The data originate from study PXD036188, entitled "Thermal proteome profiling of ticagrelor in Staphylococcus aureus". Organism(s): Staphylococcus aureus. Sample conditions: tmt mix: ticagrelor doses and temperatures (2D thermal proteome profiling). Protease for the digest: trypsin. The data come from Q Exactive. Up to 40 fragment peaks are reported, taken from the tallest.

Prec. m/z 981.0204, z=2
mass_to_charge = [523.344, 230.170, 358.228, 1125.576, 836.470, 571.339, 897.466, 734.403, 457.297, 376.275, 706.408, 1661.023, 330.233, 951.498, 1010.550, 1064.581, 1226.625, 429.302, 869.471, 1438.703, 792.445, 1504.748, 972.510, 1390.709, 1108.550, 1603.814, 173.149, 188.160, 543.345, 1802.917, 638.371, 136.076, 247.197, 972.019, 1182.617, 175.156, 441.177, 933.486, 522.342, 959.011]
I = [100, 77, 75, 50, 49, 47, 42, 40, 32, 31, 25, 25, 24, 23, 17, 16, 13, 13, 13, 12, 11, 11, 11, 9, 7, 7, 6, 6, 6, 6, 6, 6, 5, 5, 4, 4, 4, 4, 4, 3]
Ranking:
* [TMT6plex]-QVNYYIDTPDFK[TMT6plex]	99%
PTMs: a TMT 6/10/11-plex tag on the N-terminus and a TMT 6/10/11-plex tag on K12; Calculated monoisotopic mass: 1960.0348 Da; Error: -4.3 ppm; Matched intensity: 91%; Backbone bonds with an ion: 11 of 11; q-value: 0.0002; Measured neutral mass: 1960.026 Da; Order not shown by the fragments: none
Peak labels: 376.275 (y1), 523.344 (y2), 638.371 (y3), 836.470 (y5), 951.498 (y6), 1064.581 (y7), 1390.709 (y9), 1504.748 (y10), 1603.814 (y11), 358.228 (b1), 457.297 (b2), 571.339 (b3), 734.403 (b4), 897.466 (b5), 1010.550 (b6), 1125.576 (b7), 1226.625 (b8), 1438.703 (b10), 933.486 (y6-H2O), 1108.550 (b7-NH3), 330.233 (a1), 429.302 (a2), 543.345 (a3), 706.408 (a4), 869.471 (a5), 972.019 (precursor-H2O++), 972.510 (precursor-NH3++), 441.177 (NYY internal), 136.076 (immonium Y), 230.170 (tag ion)